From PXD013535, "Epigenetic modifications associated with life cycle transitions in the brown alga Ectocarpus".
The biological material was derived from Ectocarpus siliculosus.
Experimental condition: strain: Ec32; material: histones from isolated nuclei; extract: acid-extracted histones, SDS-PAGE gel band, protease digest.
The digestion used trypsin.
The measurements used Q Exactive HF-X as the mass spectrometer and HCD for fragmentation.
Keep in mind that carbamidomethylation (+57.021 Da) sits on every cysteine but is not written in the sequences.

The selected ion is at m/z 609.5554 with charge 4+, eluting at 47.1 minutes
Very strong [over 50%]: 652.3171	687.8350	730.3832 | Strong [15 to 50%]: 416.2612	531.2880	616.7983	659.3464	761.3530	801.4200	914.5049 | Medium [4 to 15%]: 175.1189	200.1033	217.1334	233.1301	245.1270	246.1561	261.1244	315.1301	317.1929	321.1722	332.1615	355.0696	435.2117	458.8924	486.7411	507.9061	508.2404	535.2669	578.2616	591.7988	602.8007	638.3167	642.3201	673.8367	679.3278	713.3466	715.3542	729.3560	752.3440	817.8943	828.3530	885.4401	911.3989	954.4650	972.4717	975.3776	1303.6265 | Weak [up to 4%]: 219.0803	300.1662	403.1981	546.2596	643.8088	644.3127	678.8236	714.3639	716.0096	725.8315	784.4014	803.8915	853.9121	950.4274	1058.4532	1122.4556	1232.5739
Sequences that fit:
  VKADRDEASPYAAM(+15.99)LAAQDVAAR, near certain
Mods: oxidation on M14; Chemical formula: C102H167N31O36S; Precursor mass error: +0.6 ppm; Backbone bonds with an ion: 15 of 22; Protein: 40S ribosomal protein S14 (Esi_0035_0030, D7FYS4); Position in protein: 62-84; Precursor neutral mass: 2434.192 Da; Stretches of unproven order: V1-A8
Assigned peaks:
| m/z | ion |
|---|---|
| 730.3832 | y7 |
| 687.8350 | b13++ |
| 652.3171 | b12++ |
| 801.4200 | y8 |
| 761.3530 | b14++ |
| 659.3464 | y6 |
| 531.2880 | y5 |
| 616.7983 | b11++ |
| 416.2612 | y4 |
| 914.5049 | y9 |
| 317.1929 | y3 |
| 175.1189 | y1 |
| 972.4717 | b9 |
| 642.3201 | y6-NH3 |
| 233.1301 | internal PY-CO |
| 332.1615 | internal PYA |
| 535.2669 | b10++ |
| 817.8943 | b15++ |
| 261.1244 | internal PY |
| 508.2404 | b14+++ M+1 |
| 246.1561 | y2 |
| 752.3440 | b14-H2O++ |
| 486.7411 | b9++ |
| 954.4650 | b9-H2O |
| 507.9061 | b14+++ |
| 458.8924 | b13+++ |
| 885.4401 | b8 |
| 679.3278 | b13-NH3++ |
| 200.1033 | internal AQ |
| 321.1722 | y6-H2O++ |
| 1303.6265 | b12 |
| 435.2117 | b12+++ |
| 315.1301 | internal AQD |
| 219.0803 | internal AM(+15.99) |
| 644.3127 | b12-NH3++ M+1 |
| 678.8236 | b13-H2O++ |
| 784.4014 | y8-NH3 |
| 403.1981 | internal PYAA |
| 643.8088 | b12-NH3++ |
| 300.1662 | y3-NH3 |